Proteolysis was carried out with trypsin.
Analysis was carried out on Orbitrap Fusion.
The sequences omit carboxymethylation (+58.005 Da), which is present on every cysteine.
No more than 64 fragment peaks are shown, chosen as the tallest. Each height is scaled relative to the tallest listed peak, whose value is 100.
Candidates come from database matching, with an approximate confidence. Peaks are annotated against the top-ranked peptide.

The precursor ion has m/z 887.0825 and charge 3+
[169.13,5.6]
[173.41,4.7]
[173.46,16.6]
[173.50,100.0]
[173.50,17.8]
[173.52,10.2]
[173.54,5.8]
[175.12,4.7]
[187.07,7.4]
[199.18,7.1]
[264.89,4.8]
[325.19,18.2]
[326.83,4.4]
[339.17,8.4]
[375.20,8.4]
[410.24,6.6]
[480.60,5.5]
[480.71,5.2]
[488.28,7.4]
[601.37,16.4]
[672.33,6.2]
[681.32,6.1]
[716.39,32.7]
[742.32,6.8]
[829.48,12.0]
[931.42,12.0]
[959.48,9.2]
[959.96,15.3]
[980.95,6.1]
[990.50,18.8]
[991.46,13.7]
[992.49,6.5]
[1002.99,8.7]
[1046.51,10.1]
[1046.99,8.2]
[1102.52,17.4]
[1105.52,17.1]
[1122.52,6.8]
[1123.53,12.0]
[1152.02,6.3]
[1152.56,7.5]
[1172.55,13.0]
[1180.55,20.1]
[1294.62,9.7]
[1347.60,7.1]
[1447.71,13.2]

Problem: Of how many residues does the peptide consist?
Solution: 23 residues.

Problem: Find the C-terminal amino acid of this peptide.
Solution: R = arginine.

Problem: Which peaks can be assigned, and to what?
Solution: 175.12 [y1] | 187.07 [b2] | 339.17 [b4-18] | 375.20 [y3] | 488.28 [y4] | 601.37 [y5] | 681.32 [b7-18] | 716.39 [y6] | 829.48 [y7] | 931.42 [y15^2] | 980.95 [y16^2] | 990.50 [y8] | 1102.52 [y18^2] | 1105.52 [y9] | 1152.02 [y19^2] | 1180.55 [y20^2] | 1294.62 [b12-18] | 1347.60 [y11]

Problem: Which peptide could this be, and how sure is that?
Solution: EGLGVNEVHYVDNQDCIDLIEAR [0.99]

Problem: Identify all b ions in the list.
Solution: b2.

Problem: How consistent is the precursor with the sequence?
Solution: Theoretical m/z = 887.0817, thus error = +0.9 ppm.

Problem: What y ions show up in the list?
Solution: y1, y3, y4, y5, y6, y7, y8, y9, y11, y15, y16, y18, y19 and y20.